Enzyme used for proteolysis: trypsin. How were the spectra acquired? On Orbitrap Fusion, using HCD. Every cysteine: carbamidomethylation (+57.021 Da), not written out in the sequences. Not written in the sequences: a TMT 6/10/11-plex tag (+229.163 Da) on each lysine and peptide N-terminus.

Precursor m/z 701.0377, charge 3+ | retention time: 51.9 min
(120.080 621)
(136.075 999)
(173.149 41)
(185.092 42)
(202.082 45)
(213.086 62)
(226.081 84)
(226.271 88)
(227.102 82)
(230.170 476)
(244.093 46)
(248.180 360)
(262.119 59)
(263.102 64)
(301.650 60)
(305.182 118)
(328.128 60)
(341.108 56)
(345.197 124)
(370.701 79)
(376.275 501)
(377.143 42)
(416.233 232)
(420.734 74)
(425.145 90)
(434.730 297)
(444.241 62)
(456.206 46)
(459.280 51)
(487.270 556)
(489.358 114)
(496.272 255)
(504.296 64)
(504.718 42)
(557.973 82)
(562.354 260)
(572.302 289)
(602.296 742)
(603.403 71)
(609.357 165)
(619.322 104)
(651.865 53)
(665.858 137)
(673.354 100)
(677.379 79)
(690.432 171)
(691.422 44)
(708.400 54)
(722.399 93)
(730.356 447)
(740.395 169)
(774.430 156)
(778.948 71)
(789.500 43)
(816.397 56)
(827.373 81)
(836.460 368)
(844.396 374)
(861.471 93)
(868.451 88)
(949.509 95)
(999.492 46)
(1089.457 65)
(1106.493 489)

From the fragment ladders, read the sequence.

Precursor m/z 701.0377 at 3+ works out to 2100.091 Da neutral mass.

y ladder, read from the C-terminal end, beginning with water plus a proton (19.018):
y1 376.275: +357.257 = K(+229.16)
y2 562.354: +186.079 = W
y3 677.379: +115.025 = D
y4 774.430: +97.051 = P
y5 861.471: +87.041 = S
How far from the last y ion to MH+? 1239.63 = a gap, left open

b series (read from the N-terminus; start 1.007, a proton):
b2 496.272: +495.265 = perhaps E + H, after taking off the terminal +229.16 (order unknown)
b3 609.357: +113.085 = L/I
b4 740.395: +131.038 = M
b5 868.451: +128.056 = Q
b6 999.492: +131.041 = M

Between the cleavages of b 999.492 and y 861.471, by the precursor mass: 241.14 = perhaps L/I + Q (order unknown)

Reading, N- to C-terminus: [gap 495.265]LMQM[gap 241.14]SPDWK (unresolved stretches are given as masses). L = Leu or Ile.

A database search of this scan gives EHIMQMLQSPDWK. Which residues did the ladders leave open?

[TMT6plex]-EH accounts for the 495.265 gap (calc. 495.264).
LQ accounts for the 241.14 gap (calc. 241.143).
Its calculated mass is 2100.090 Da, and the precursor gives 2100.091.

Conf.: 0.99
What each peak is: [(376.28, "y1"), (562.35, "y2"), (677.38, "y3"), (774.43, "y4"), (861.47, "y5"), (496.27, "b2"), (609.36, "b3"), (305.18, "b3++"), (740.40, "b4"), (370.70, "b4++"), (868.45, "b5"), (434.73, "b5++"), (999.49, "b6"), (230.17, "tag ion")]